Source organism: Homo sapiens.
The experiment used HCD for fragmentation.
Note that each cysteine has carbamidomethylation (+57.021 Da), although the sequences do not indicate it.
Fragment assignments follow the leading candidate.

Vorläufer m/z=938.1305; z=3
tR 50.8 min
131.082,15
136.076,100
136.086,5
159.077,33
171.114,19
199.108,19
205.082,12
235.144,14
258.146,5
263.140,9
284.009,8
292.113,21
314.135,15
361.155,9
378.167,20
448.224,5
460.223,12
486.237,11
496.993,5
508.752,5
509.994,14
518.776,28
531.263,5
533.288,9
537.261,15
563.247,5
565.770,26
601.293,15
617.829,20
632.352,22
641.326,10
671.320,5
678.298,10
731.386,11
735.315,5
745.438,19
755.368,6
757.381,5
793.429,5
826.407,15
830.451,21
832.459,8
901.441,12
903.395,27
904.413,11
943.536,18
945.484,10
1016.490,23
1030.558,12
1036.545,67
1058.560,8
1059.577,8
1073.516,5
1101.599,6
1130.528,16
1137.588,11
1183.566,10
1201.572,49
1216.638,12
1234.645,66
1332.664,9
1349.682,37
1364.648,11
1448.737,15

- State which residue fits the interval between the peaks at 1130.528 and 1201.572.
  Here the gap is 71.044, a match for alanine (A) with its residue mass of 71.037.

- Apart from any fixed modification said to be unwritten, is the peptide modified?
  Yes, as follows: oxidation on M7.

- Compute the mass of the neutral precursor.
  Evaluating 3 × (m/z − 1.00728) gives 2811.370 Da.

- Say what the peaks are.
  205.082 [y(2)]; 292.113 [y(3)]; 641.326 [y(6)]; 755.368 [y(7)]; 826.407 [y(8)]; 1036.545 [y(10)]; 518.776 [y(10)++]; 1137.588 [y(11)]; 1234.645 [y(12)]; 617.829 [y(12)++]; 1349.682 [y(13)]; 1448.737 [y(14)]; 171.114 [b(2)]; 258.146 [b(3)]; 460.223 [b(5)]; 531.263 [b(6)]; 678.298 [b(7)]; 735.315 [b(8)]; 903.395 [b(10)]; 1016.490 [b(11)]; 1073.516 [b(12)]; 1130.528 [b(13)]; 1201.572 [b(14)]; 1364.648 [b(15)]; 1216.638 [y(12)-H2O]; 1332.664 [y(13)-NH3]; 671.320 [b(8)-CH4SO]; 1183.566 [b(14)-H2O]; 131.082 [AS-CO internal]; 159.077 [AS internal]; 199.108 [PT internal]; 235.144 [YV-CO internal]; 263.140 [YV internal]; 314.135 [DPT internal]; 361.155 [ASMA internal]; 378.167 [YVD internal]; 533.288 [PIANH internal]; 632.352 [PIANHV internal]; 136.076 [immonium Y]

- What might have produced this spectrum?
  VASMAAM[Oxidation]GPALGGAYVDPTPIANHVISAD
P(correct): 0.99

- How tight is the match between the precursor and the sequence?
  Error +4.4 ppm vs. calculated m/z 938.1263.

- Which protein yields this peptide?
  Uncharacterized protein C19orf44 (C19orf44, Q9H6X5), residues 547 to 575.